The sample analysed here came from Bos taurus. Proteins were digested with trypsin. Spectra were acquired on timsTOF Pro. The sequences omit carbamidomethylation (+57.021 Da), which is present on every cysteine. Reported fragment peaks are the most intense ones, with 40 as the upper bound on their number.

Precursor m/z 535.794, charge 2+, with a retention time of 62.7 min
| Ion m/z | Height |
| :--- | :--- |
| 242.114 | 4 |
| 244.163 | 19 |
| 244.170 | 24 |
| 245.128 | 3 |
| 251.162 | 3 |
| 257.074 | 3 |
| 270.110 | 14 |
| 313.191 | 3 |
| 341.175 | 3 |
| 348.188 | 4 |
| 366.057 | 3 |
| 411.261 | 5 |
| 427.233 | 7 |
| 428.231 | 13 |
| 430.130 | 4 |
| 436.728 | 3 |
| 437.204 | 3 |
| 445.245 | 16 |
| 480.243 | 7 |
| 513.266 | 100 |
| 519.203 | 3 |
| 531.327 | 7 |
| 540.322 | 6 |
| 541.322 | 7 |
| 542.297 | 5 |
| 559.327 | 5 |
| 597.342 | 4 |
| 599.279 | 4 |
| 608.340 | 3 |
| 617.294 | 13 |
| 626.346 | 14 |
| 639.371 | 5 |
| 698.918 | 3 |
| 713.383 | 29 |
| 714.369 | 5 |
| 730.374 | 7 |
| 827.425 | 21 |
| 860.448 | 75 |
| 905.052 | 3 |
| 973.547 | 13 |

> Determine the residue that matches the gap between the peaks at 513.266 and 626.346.
Measured gap 113.080 versus residue mass 113.084: a match to leucine or isoleucine (L/I).

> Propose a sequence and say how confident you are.
#1 PLFSLPGDPK, probability 0.99

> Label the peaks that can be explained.
ion	m/z
y2	244.163
y5	513.266
y6	626.346
y7	713.383
y8	860.448
y9	973.547
b4	445.245
b8	827.425
y6-H2O	608.340
y7-H2O^2	348.188
b4-H2O	427.233
b5-H2O	540.322
int(PGD)	270.110

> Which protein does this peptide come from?
Oviduct-specific glycoprotein (OVGP1, Q28042), residues 225 to 234 (shared; other genes: 1).

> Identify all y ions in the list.
y2, y5, y6, y7, y8 and y9.

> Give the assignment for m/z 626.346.
That peak, m/z 626.346, is y6: the last 6 residues (LPGDPK), charge 1+.

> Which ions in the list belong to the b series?
b4 and b8.